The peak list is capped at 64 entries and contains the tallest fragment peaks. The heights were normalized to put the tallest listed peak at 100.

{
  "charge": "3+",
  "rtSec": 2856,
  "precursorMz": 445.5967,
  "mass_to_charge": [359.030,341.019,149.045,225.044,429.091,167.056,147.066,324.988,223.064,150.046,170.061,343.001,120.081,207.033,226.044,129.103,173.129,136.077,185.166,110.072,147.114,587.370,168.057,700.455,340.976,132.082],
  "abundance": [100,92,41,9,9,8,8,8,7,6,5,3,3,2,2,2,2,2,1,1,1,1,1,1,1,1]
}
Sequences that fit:
#1 IVNNGHLLWIR	0.60
Marked peaks: 110.072 is imm. H | 185.166 is a2 | 587.370 is y4 | 700.455 is y5

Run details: The biological source of the sample is Saccharomyces cerevisiae. Recorded for this sample: material: mitochondria; genotype: wild type; method: Orbitrap Exploris 480, DDA positive mode. The proteins had been digested by trypsin. For these spectra the fragmentation method was HCD.